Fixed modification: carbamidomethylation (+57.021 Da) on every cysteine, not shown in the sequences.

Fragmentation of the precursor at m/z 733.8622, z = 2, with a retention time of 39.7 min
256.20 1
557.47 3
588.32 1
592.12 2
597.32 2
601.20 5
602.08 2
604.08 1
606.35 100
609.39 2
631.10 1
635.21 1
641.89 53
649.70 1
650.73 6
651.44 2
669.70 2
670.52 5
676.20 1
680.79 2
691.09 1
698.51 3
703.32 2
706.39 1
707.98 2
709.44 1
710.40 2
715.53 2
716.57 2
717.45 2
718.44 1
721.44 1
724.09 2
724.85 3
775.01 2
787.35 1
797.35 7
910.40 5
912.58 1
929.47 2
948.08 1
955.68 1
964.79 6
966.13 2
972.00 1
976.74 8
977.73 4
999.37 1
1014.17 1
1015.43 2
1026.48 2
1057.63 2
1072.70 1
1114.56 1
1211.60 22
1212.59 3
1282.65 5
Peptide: AIAPGFISTDMTDK (confidence 0.99)
PTMs: none; Precursor error: -1.7 ppm; Share of listed intensity explained: 71%; Cleavages seen: 6 of 13; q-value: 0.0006; Protein's organism: Bacillus subtilis; Observed mass: 1465.710 Da; Order not fixed by the main ion series: P4-F6, T9-K14
Interpreted peaks: 710.40 (y6), 797.35 (y7 +S), 910.40 (y8 +I), 1211.60 (y11 +PGF), 606.35 (y11++), 1282.65 (y12 +A), 641.89 (y12++), 698.51 (y13++ +I), 557.47 (b6), 670.52 (b7 +I), 724.85 (p-H2O++), 1212.59 (y11 iso1)

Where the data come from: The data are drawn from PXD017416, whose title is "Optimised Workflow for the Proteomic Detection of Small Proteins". The sample under study is from Bacillus subtilis subsp. subtilis str. 168. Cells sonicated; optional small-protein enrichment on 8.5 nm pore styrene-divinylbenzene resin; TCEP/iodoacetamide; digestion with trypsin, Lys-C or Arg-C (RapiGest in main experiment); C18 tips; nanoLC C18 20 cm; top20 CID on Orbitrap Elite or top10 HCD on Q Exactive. Sample details: strain: 168 trp+; material: cells (intracellular proteins); extract: Lys-C digest; method: LTQ Orbitrap Elite, CID. Enzyme: trypsin. Tandem mass spectra were obtained by CID. Fragment masses are of low resolution, good to about 0.5 m/z.